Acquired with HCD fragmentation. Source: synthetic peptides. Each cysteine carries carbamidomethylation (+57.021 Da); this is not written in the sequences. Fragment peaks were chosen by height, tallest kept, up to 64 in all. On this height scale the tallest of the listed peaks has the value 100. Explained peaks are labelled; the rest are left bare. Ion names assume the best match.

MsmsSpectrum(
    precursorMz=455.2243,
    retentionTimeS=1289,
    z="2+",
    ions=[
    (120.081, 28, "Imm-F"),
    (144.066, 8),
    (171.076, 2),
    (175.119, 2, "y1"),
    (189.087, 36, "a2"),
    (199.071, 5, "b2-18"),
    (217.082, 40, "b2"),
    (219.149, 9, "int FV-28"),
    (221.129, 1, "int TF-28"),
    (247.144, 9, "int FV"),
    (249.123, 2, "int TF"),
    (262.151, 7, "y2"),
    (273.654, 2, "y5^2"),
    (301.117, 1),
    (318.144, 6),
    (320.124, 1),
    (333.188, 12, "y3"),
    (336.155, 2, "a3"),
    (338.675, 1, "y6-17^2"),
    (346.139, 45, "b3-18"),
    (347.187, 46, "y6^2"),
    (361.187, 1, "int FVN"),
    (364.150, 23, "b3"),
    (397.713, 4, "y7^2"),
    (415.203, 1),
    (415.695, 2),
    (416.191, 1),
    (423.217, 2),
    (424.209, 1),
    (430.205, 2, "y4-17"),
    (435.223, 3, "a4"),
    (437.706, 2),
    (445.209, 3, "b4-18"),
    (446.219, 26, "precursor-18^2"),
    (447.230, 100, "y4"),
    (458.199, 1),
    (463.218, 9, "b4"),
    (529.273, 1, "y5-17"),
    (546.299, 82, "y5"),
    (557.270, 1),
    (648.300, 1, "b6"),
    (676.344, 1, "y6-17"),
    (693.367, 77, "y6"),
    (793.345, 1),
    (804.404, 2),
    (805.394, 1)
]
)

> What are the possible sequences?
DTFVNASR - 99%

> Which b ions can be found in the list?
b2, b3, b4 and b6.

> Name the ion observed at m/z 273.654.
What appears at m/z 273.654 is y5^2, namely the last 5 residues (VNASR), charge 2+.